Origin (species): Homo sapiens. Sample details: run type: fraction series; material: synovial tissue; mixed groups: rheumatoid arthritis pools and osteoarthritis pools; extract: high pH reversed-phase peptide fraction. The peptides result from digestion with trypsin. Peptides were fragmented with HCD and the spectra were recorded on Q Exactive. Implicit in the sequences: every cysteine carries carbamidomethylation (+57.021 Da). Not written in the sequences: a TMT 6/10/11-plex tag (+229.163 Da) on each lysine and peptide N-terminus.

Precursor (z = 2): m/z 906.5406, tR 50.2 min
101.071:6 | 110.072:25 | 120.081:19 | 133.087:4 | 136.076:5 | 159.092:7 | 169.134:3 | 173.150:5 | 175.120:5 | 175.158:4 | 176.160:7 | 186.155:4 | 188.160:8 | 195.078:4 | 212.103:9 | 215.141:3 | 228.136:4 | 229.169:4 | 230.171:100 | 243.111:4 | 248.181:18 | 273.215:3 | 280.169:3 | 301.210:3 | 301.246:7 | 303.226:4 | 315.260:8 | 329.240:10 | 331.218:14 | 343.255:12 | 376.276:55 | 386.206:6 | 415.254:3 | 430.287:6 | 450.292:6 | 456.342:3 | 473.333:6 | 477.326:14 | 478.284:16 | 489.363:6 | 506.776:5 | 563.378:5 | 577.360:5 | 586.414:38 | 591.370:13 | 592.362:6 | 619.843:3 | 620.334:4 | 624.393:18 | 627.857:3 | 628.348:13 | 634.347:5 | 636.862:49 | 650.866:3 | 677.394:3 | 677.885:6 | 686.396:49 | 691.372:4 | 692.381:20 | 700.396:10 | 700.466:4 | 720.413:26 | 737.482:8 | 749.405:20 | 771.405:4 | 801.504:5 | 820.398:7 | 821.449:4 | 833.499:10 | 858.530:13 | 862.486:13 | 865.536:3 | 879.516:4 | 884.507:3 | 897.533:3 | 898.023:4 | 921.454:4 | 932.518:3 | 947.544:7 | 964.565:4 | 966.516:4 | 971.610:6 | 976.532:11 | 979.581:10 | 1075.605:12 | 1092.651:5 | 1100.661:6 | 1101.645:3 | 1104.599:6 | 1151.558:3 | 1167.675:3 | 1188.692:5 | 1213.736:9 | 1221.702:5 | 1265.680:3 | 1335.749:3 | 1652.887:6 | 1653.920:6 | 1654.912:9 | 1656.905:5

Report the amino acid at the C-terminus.
Lysine, i.e. K.

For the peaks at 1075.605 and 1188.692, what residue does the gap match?
Gap 113.087: leucine or isoleucine (L/I), residue mass 113.084.

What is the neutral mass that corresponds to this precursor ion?
Take the m/z, subtract 1.00728, multiply what remains by 2, and you get 1811.067 Da.

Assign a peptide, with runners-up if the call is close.
TFIEINQIFTK
Match confidence: very high

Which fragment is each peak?
y1 376.276 | y2 477.326 | y3 624.393 | y4 737.482 | y5 865.536 | y6 979.581 | y7 1092.651 | y8 1221.702 | b1 331.218 | b2 478.284 | b3 591.370 | b4 720.413 | b5 833.499 | b6 947.544 | b7 1075.605 | b8 1188.692 | b9 1335.749 | a1 303.226 | a2 450.292 | a3 563.378 | precursor-H2O++ 897.533 | precursor-NH3++ 898.023 | Imm-Q 101.071 | Imm-F 120.081 | cleaved tag 230.171

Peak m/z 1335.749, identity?
What appears at m/z 1335.749 is b9, namely the first 9 residues (TFIEINQIF), charge 1+.